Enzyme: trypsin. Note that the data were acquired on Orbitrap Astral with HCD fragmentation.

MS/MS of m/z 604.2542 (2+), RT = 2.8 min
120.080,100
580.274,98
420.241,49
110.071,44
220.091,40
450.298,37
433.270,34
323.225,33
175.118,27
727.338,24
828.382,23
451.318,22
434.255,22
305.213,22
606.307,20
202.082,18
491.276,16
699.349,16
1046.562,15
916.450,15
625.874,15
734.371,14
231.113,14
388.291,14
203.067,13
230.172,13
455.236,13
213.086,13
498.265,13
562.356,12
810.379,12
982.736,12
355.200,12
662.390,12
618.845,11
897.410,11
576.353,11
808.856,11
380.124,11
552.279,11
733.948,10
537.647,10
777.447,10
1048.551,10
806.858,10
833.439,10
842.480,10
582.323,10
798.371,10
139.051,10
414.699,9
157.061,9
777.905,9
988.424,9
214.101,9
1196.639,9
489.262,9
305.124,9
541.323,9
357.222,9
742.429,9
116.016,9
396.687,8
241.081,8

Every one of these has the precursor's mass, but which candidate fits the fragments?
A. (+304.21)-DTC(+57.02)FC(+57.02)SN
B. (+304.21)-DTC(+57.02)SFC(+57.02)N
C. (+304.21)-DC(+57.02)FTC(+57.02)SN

C, (+304.21)-DC(+57.02)FTC(+57.02)SN. In terms of matched b and y ions, the counts are 5 for A, 1 for B and 7 for C.

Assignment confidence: probable
Peak identities:
ion	m/z
immonium F	120.080
b2	580.274
b1	420.241
y2	220.091
b3	727.338
b4	828.382
tag ion	305.213
y2-H2O	202.082
a3	699.349
y2-NH3	203.067
b4-H2O	810.379
y3	380.124
a2	552.279
b5	988.424